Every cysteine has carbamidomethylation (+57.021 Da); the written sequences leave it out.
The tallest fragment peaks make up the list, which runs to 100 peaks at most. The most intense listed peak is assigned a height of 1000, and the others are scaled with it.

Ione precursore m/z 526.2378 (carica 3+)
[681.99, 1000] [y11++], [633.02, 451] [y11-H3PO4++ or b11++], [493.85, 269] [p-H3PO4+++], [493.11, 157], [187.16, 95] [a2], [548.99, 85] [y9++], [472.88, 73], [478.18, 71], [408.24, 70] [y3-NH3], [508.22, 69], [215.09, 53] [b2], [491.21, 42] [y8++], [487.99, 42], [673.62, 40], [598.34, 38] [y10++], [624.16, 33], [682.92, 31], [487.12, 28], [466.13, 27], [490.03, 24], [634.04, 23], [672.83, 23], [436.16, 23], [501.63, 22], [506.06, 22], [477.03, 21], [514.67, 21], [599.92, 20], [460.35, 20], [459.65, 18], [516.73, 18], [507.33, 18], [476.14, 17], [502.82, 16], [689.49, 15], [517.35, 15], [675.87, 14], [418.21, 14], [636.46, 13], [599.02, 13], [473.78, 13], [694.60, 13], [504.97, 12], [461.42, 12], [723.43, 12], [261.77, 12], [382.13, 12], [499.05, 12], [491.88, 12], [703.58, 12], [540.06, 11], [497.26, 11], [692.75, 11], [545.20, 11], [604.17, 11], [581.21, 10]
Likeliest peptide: TIS(+79.97)VDEESNPIHR [confident]
Modifications: phosphorylation on S3
Backbone bonds with an ion: 4 of 12
Precursor neutral mass: 1575.692 Da
Residues whose order the peaks leave open: T1-I2, E6-R13

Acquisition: Taxonomy: Arabidopsis thaliana. Guard cell protoplasts stopped with TCA; urea lysis, reduction/alkylation, Lys-C/trypsin digestion, phosphopeptide enrichment by HAMMOC (lactic acid-modified titania); nanoLC-MS/MS on C18, LTQ-Orbitrap, DDA top-10. Experimental condition: material: guard cell protoplasts; extract: phosphopeptides (HAMMOC enrichment). Protein cleavage by trypsin. Instrument = LTQ Orbitrap. Fragment m/z values are accurate only to about 0.5.